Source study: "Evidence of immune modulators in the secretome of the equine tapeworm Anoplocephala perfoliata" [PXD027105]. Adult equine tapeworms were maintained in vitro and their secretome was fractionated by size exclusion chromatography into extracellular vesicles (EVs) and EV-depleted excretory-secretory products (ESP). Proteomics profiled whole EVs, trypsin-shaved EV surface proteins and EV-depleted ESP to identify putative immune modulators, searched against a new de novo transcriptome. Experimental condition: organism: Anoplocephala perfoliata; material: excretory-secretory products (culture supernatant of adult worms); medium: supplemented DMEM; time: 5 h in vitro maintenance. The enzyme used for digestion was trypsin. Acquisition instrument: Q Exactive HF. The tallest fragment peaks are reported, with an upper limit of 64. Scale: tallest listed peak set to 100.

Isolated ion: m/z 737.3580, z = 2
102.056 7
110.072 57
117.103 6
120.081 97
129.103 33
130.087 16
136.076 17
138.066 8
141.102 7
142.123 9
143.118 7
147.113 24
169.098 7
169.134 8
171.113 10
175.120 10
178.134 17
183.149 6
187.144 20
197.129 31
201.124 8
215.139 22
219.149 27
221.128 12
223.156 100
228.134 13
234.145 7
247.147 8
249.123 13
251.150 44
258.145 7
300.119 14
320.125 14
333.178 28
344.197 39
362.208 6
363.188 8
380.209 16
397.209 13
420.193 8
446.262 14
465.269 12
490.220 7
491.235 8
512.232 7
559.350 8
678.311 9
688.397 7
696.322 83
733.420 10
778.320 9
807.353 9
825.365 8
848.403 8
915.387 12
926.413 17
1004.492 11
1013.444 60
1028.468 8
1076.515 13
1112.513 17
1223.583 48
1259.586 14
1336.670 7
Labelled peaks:
147.113  y1
333.178  y3
446.262  y4
559.350  y5
688.397  y6
1076.515  y10
1223.583  y11
1336.670  y12
251.150  b2
915.387  b8
1028.468  b9
129.103  y1-H2O
130.087  y1-NH3
258.145  y2-H2O
380.209  b3-H2O
223.156  a2
143.118  internal IG-CO
171.113  internal IG
102.056  immonium E
110.072  immonium H
120.081  immonium F
Putative IDs:
* HIFGESDELIGEK, 0.90
Mods: none
Chemical formula: C65H100N16O23
Calculated mass: 1472.7147 Da
Precursor mass error: -9.0 ppm
Matched intensity: 46%
Bond coverage: 8 of 12
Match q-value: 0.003
Order not shown by the fragments: G4-D7, G11-E12